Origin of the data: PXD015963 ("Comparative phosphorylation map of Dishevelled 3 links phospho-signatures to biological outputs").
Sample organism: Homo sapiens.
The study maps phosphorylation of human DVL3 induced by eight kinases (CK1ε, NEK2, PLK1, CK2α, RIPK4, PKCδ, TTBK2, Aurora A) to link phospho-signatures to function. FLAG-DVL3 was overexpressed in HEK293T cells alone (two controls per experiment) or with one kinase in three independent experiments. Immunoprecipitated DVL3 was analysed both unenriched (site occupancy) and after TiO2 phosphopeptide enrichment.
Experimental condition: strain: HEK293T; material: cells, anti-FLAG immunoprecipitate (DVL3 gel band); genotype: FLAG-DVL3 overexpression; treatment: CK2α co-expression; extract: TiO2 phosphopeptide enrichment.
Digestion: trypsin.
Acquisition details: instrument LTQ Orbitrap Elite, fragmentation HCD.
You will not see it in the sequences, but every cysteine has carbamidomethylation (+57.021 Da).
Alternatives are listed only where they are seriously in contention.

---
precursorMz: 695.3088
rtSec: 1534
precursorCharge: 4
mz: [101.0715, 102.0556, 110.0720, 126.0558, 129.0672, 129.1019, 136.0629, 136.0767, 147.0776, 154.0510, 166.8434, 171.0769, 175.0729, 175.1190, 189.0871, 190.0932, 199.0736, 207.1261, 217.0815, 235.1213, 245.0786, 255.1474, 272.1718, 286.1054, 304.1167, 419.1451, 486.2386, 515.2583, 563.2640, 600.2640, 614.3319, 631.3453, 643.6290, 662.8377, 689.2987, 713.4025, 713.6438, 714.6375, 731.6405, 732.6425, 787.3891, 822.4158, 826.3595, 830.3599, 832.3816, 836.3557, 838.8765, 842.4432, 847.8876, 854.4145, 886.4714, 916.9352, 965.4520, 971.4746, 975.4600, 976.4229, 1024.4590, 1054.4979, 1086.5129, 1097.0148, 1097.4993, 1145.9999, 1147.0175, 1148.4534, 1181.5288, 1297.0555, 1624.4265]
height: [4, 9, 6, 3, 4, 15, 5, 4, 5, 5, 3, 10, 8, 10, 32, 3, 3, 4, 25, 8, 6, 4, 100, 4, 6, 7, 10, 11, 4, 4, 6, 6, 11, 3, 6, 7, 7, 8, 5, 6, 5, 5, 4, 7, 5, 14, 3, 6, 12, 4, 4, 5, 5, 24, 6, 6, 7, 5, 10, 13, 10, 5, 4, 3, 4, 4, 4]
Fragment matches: 175.12 = y(1) +R, 272.17 = y(2) +P, 515.26 = y(5) +GAD, 614.33 = y(6) +V, 713.40 = y(7) +V, 842.44 = y(8) +E, 217.08 = b(2) +SE, 304.12 = b(3) +S, 600.26 = b(11)(2+), 836.36 = b(23)(3+), 255.15 = y(2)-17, 689.30 = y(12)-18(2+), 199.07 = b(2)-18, 286.11 = b(3)-18, 1181.53 = b(11)-18, 189.09 = a(2), 101.07 = internal GA-28, 129.07 = internal GA, 102.06 = immonium E, 110.07 = immonium H
Peptide candidates: {"SESGTDLREHSPSES(+79.97)EKEVVGADPR": "very low, 35%", "SESGTDLREHSPS(+79.97)ESEKEVVGADPR": "very low, 25%", "SESGTDLREHS(+79.97)PSESEKEVVGADPR": "very low, 25%"}
The site of the modification is ambiguous.
From protein: Transcriptional repressor NF-X1 (NFX1, Q12986); Position in protein: 140-164; Neutral mass: 2777.206 Da